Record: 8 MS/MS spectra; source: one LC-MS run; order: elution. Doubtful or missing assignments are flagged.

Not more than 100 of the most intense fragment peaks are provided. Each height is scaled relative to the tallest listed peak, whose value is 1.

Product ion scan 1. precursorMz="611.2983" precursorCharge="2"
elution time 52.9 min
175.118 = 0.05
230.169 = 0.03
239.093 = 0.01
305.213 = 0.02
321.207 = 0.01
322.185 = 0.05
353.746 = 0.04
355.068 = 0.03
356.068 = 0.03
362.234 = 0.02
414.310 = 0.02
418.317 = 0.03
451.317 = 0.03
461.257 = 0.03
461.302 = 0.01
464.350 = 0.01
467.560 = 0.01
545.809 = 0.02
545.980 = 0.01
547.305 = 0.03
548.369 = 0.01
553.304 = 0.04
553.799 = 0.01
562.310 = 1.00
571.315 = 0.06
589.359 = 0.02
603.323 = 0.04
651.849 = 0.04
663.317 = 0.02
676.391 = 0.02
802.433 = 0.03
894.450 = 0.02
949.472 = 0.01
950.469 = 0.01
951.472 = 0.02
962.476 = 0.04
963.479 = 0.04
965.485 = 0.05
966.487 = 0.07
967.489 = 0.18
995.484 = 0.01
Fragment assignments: 175.118 y1, 305.213 tag ion, 322.185 y2, 362.234 b1, 461.302 b2, 562.310 p-H3PO4^2+, 589.359 b4, 663.317 y7-H3PO4, 676.391 b5, 802.433 b7-H3PO4
Suggested sequence: [TMTpro]-GVGASGS[Phospho]FR (likely)

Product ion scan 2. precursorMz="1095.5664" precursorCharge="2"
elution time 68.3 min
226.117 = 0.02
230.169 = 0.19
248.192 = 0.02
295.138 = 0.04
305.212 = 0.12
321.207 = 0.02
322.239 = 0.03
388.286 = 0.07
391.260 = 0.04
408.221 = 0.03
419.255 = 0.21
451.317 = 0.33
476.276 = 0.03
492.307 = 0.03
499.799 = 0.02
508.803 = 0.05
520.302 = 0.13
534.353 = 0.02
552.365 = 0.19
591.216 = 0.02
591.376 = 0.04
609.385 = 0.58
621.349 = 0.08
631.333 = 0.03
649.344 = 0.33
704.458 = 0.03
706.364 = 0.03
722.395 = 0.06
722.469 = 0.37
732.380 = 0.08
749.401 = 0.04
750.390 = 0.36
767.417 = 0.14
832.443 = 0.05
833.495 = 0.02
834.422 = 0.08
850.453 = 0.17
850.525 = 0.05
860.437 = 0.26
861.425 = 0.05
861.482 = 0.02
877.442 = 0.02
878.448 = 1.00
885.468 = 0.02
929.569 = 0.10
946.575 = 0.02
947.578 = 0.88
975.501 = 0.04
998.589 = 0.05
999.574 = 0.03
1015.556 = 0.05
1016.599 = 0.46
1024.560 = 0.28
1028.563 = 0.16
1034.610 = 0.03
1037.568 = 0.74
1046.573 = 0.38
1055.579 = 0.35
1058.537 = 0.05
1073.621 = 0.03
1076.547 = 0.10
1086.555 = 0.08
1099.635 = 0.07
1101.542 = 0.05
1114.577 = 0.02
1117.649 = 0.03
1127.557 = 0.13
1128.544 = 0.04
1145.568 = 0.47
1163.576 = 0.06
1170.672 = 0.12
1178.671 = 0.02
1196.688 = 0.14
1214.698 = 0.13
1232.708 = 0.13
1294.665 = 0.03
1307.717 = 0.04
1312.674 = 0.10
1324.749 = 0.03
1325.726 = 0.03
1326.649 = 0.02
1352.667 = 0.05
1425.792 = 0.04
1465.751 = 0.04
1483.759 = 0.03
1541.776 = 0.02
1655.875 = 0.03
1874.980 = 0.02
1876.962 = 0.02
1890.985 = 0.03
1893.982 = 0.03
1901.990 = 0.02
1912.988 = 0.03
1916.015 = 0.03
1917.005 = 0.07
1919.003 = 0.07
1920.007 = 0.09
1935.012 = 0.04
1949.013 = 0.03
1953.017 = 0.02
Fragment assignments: 226.117 internal QP, 305.212 tag ion, 391.260 a1, 419.255 b1, 451.317 y1, 492.307 a2, 508.803 y7-H3PO4^2+, 520.302 b2, 534.353 y2-H2O, 552.365 y2, 591.216 internal PTS[Phospho]PQ, 591.376 y3-H2O, 609.385 y3, 621.349 a3, 631.333 b3-H2O, 649.344 b3, 704.458 y4-H2O, 722.395 a4, 722.469 y4, 732.380 b4-H2O, 750.390 b4, 833.495 y5-NH3, 850.453 a5, 850.525 y5, 860.437 b5-H2O, 861.425 b5-NH3, 878.448 b5, 929.569 y6-H2O, 947.578 y6, 975.501 b6, 1016.599 y7-H3PO4, 1046.573 p-H3PO4^2+, 1058.537 b7-H2O, 1076.547 b7, 1086.555 p-H2O^2+, 1114.577 y7, 1117.649 y8-H3PO4, 1145.568 b8-H3PO4, 1214.698 y9-H3PO4, 1294.665 y9-H2O, 1312.674 y9, 1483.759 b11-H3PO4, 1541.776 y11
Suggested sequence: [TMTpro]-NTETQPTS[Phospho]PQLGTK[TMTpro] (near certain)
Monoisotopic mass: 2189.1226 Da; Intensity explained: 65%; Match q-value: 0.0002

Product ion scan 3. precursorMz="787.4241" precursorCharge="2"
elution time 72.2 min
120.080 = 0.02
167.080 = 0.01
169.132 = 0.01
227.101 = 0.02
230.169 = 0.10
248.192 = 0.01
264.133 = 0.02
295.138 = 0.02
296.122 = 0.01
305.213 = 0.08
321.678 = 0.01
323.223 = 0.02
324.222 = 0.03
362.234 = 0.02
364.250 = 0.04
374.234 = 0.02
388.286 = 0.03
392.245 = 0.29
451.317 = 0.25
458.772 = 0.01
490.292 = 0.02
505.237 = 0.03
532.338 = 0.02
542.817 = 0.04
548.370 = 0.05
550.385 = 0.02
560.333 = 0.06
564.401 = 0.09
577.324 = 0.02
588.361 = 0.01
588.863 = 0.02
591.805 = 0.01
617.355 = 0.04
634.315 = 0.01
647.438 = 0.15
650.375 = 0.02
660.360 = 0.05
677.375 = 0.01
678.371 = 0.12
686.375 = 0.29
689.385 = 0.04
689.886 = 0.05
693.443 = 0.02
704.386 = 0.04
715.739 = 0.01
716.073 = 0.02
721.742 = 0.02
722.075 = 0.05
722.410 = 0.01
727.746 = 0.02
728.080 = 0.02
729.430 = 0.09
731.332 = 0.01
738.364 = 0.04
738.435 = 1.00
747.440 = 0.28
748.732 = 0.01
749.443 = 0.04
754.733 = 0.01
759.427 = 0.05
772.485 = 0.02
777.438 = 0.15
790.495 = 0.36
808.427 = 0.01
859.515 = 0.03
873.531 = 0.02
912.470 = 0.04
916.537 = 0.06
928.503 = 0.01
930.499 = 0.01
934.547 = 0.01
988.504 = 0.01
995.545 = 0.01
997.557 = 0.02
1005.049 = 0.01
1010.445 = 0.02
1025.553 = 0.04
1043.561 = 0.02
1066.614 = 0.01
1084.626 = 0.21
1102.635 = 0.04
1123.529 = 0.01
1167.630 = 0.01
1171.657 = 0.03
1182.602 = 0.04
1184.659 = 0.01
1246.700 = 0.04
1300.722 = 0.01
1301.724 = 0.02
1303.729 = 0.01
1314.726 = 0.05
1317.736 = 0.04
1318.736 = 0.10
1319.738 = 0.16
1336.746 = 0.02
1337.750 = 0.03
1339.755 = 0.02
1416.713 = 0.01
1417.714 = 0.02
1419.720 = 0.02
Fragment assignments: 227.101 internal PE, 305.213 tag ion, 364.250 a1, 392.245 b1, 451.317 y1, 458.772 y6-H3PO4^2+, 532.338 a3, 542.817 y8-H3PO4^2+, 560.333 b3, 564.401 y2, 591.805 y8^2+, 617.355 b4, 686.375 b5-H3PO4, 693.443 y3, 738.435 p-H3PO4^2+, 772.485 y4-H2O, 790.495 y4, 859.515 y5-H3PO4, 912.470 b7-H3PO4, 916.537 y6-H3PO4, 1010.445 b7, 1025.553 b8-H3PO4, 1084.626 y8-H3PO4, 1123.529 b8, 1182.602 y8
Suggested sequence: [TMTpro]-SPAGS[Phospho]PELK[TMTpro] (near certain)
Monoisotopic mass: 1572.8410 Da; Intensity explained: 54%; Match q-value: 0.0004

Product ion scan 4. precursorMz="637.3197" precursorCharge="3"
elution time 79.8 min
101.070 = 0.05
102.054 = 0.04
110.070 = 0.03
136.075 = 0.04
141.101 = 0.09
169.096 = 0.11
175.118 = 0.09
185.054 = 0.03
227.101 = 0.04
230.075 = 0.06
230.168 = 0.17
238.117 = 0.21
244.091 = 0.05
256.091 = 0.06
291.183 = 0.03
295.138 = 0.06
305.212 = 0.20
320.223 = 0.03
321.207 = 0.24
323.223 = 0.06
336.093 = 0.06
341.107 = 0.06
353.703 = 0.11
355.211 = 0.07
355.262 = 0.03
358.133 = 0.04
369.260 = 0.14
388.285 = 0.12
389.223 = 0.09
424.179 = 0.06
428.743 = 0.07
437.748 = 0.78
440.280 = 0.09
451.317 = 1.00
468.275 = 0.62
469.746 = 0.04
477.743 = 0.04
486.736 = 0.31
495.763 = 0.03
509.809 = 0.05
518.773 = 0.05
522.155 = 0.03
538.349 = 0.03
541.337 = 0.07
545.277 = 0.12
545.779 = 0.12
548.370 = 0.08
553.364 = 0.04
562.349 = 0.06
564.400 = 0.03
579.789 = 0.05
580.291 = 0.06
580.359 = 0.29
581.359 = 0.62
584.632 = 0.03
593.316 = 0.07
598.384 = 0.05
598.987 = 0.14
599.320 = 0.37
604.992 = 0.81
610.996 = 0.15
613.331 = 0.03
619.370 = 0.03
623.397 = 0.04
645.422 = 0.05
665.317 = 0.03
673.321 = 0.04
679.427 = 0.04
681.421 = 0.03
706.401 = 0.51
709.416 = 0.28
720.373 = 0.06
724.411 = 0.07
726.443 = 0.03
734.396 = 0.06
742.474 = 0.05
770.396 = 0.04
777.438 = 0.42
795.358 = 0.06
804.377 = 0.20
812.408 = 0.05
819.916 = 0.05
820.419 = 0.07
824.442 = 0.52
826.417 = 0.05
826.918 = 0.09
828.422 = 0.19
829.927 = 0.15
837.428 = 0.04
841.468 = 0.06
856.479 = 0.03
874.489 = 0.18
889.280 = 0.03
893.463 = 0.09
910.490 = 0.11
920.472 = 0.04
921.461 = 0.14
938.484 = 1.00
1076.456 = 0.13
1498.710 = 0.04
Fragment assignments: 101.070 immonium Q, 102.054 immonium E, 136.075 immonium Y, 141.101 internal PA-CO, 169.096 internal PA, 230.075 internal DN, 244.091 internal QD, 305.212 tag ion, 336.093 internal PAS[Phospho], 353.703 y4-H3PO4^2+, 358.133 internal QDN, 389.223 y5-H3PO4^2+, 437.748 y6-H3PO4^2+, 440.280 a1, 451.317 y1, 468.275 b1, 486.736 y6^2+, 522.155 internal PAS[Phospho]GE, 553.364 a2, 562.349 y2-H2O, 580.359 y2, 581.359 b2, 619.370 y3-H2O, 681.421 a3, 706.401 y4-H3PO4, 709.416 b3, 777.438 y5-H3PO4, 804.377 y4, 824.442 b4, 874.489 y6-H3PO4, 910.490 a5, 920.472 b5-H2O, 921.461 b5-NH3, 938.484 b5
Suggested sequence: [TMTpro]-YLQDNPAS[Phospho]GEK[TMTpro] (very likely)
Monoisotopic mass: 1908.9480 Da; Intensity explained: 59%; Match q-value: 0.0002

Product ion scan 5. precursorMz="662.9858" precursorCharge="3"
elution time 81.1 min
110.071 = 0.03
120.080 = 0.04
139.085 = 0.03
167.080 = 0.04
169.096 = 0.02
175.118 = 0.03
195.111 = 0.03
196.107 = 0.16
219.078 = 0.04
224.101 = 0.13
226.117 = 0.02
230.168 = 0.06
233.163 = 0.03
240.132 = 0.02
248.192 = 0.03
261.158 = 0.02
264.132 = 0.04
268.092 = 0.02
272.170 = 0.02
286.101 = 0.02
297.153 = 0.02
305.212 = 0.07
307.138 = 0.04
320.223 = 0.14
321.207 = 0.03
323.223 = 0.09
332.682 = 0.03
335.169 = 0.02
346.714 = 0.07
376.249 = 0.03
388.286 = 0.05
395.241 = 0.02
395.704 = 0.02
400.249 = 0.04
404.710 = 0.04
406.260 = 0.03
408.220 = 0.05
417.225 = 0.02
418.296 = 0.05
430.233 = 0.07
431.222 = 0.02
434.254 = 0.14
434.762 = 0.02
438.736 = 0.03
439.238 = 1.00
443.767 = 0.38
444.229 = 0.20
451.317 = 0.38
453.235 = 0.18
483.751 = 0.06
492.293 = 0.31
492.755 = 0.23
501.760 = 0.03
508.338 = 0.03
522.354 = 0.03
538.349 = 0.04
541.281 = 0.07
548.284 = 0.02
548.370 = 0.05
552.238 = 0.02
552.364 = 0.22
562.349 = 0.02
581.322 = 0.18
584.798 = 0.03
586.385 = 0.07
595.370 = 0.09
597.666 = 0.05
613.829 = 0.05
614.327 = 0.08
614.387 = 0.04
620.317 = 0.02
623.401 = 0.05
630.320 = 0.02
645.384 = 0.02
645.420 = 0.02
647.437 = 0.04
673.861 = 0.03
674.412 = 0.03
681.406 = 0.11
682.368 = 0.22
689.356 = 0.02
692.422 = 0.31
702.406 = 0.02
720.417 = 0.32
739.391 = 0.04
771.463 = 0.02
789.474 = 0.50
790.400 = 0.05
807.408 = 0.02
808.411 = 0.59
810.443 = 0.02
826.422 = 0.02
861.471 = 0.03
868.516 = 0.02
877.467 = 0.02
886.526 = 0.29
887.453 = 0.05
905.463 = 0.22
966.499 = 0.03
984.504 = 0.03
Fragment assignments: 120.080 immonium F, 195.111 internal PP, 305.212 tag ion, 346.714 y4-H3PO4^2+, 395.241 y5-H3PO4^2+, 395.704 y4^2+, 406.260 a1, 434.254 b1, 443.767 y6-H3PO4^2+, 444.229 y5^2+, 451.317 y1, 483.751 y6-H2O^2+, 492.293 y7-H3PO4^2+, 492.755 y6^2+, 541.281 y7^2+, 552.364 y2, 581.322 b2, 623.401 y3, 630.320 p-H3PO4^3+, 682.368 b3, 692.422 y4-H3PO4, 739.391 b4, 789.474 y5-H3PO4, 790.400 y4, 808.411 b5-H3PO4, 886.526 y6-H3PO4, 887.453 y5, 905.463 b6-H3PO4, 966.499 y6-H2O, 984.504 y6
Suggested sequence: [TMTpro]-EFTGS[Phospho]PPPS[Phospho]ATK[TMTpro] (near certain)
Monoisotopic mass: 1985.9398 Da; Intensity explained: 54%; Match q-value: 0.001

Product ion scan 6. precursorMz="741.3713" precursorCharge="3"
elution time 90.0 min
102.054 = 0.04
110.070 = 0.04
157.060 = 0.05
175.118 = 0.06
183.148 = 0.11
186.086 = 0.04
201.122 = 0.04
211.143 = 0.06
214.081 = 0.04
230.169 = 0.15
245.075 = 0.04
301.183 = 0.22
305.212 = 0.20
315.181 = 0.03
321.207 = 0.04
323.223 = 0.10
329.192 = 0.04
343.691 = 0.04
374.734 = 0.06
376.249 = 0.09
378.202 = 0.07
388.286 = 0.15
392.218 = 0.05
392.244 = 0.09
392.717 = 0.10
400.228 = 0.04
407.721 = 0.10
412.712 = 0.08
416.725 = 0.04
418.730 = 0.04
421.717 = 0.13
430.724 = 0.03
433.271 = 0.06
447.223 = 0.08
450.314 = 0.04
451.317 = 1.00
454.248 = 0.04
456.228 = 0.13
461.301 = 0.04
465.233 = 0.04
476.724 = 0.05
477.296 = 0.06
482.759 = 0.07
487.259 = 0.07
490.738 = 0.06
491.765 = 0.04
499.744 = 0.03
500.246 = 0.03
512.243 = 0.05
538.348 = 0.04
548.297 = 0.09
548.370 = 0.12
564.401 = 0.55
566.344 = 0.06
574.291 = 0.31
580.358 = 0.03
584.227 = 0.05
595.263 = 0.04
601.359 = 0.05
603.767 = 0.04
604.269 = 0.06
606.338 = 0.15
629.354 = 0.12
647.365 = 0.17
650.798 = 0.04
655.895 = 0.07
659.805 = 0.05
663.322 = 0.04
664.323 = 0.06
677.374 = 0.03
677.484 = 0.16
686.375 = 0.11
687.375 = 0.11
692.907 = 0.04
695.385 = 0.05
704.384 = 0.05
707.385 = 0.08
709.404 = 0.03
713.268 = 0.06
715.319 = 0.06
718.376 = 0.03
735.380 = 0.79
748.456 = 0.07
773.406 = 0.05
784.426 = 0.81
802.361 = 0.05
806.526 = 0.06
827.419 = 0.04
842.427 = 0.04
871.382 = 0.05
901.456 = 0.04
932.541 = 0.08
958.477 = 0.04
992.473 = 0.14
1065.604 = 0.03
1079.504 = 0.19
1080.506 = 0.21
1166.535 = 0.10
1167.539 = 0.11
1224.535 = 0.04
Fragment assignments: 102.054 immonium E, 305.212 tag ion, 376.249 b1, 451.317 y1, 477.296 b2, 564.401 y2, 606.338 b3, 677.484 y3, 707.385 a4, 735.380 b4, 806.526 y4, 901.456 b6-H3PO4, 958.477 b7-H3PO4, 1065.604 y7
Suggested sequence: [TMTpro]-ATEEPS[Phospho]GTGSDELIK[TMTpro] (likely) / [TMTpro]-ATEEPSGT[Phospho]GSDELIK[TMTpro] (long shot)
The fragments leave the site open.

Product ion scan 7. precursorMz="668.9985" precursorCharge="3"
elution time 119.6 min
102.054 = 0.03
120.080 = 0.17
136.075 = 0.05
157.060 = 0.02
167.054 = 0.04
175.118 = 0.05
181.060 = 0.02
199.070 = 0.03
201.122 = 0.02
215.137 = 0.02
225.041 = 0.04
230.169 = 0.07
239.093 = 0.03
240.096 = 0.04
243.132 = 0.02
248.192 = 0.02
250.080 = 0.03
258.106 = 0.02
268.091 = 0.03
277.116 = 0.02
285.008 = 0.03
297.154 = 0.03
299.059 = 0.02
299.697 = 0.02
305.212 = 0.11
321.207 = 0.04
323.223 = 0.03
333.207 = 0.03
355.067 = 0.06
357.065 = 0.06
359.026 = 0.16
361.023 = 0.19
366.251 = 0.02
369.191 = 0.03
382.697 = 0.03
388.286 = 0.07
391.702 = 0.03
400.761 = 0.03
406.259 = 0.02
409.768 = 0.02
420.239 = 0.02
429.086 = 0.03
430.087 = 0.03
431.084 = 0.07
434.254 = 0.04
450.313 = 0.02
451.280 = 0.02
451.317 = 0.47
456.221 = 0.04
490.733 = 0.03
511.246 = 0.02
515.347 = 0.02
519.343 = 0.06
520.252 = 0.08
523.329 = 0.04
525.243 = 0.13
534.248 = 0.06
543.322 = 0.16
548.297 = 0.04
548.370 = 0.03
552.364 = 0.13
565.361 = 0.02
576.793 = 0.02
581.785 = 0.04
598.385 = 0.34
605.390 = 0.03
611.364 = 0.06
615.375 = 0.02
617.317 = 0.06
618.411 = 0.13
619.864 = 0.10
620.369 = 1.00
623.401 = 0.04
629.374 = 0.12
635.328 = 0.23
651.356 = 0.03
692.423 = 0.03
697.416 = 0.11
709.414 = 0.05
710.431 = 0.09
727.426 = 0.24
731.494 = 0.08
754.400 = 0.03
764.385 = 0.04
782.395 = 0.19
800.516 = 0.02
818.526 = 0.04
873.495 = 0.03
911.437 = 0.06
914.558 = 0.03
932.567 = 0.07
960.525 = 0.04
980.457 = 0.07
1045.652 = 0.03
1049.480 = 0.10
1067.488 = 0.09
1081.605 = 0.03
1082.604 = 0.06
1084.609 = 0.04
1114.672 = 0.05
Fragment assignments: 102.054 immonium E, 120.080 immonium F, 299.697 y2^2+, 305.212 tag ion, 406.259 a1, 434.254 b1, 451.317 y1, 548.297 b2, 598.385 y2, 617.317 b3-H2O, 635.328 b3, 709.414 y3-H2O, 727.426 y3, 754.400 a4, 764.385 b4-H2O, 782.395 b4, 911.437 b5, 980.457 b6-H3PO4, 1067.488 b7-H3PO4
Suggested sequence: [TMTpro]-ENSFES[Phospho]SLEFK[TMTpro] (very likely) / [TMTpro]-ENSFESS[Phospho]LEFK[TMTpro] (long shot)
The fragments leave the site open.
Monoisotopic mass: 2003.9738 Da; Intensity explained: 32%; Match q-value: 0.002

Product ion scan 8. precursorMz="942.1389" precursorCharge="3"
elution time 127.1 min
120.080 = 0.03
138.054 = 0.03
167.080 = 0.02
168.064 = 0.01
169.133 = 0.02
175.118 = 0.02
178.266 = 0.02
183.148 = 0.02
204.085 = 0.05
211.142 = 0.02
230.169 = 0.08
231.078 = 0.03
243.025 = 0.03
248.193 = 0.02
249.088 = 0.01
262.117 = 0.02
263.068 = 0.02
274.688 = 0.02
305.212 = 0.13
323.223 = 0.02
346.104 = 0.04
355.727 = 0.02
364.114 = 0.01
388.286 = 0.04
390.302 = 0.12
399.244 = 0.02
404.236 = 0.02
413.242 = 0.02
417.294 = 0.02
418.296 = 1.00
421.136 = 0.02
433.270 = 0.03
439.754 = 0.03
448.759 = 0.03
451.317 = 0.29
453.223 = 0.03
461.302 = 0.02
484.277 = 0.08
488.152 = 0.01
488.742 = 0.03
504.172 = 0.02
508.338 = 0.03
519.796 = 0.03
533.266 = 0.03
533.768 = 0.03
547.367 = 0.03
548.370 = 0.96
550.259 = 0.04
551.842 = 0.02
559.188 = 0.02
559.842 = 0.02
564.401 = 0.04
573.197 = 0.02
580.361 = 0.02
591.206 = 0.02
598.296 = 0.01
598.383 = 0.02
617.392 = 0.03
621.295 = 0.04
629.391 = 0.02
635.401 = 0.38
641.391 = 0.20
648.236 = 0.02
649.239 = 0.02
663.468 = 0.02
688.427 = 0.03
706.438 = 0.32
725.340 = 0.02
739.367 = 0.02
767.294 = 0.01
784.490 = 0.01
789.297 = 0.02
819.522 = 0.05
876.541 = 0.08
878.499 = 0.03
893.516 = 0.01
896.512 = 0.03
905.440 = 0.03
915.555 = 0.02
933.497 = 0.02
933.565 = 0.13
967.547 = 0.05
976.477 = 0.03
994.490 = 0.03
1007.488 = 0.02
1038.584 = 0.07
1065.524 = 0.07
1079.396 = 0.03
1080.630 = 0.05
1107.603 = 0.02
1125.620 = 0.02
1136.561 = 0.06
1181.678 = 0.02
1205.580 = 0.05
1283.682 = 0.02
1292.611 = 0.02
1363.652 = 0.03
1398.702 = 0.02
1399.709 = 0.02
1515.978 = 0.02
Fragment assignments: 120.080 immonium F, 231.078 internal M[Oxidation]T-H2O, 249.088 internal M[Oxidation]T, 262.117 internal FGG, 263.068 internal DM[Oxidation], 274.688 y2^2+, 305.212 tag ion, 346.104 internal DM[Oxidation]T-H2O, 364.114 internal DM[Oxidation]T, 390.302 a1, 418.296 b1, 421.136 internal SADM[Oxidation], 451.317 y1, 548.370 y2, 617.392 y3-H2O, 635.401 y3, 641.391 b4-H3PO4, 688.427 y4-H2O, 706.438 y4, 739.367 b4, 819.522 y5, 876.541 y6, 896.512 b7-H3PO4, 905.440 b6-H2O, 915.555 y7-H2O, 933.565 y7, 967.547 b8-H3PO4, 976.477 b7-H2O, 994.490 b7, 1038.584 b9-H3PO4, 1065.524 b8, 1080.630 y8, 1125.620 b10-H3PO4, 1136.561 b9, 1181.678 y9, 1205.580 b10-H2O, 1283.682 b12-H3PO4, 1292.611 b11-H2O, 1363.652 b12-H2O, 1398.702 b13-H3PO4, 1399.709 b13-H3PO4 iso1
Suggested sequence: [TMTpro]-IPGS[Phospho]PSAAASSADM[Oxidation]TFGGLASPK[TMTpro] (near certain)
Monoisotopic mass: 2823.4011 Da; Intensity explained: 75%; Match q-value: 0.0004

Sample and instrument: Phosphoproteomics runs (pSer/pThr/pTyr) of TMT-labelled multiplexed samples, acquired in several TMT batches, each fractionated before LC-MS. Sample conditions: fraction: 5. The sample was digested using trypsin. Fragmentation was done with HCD.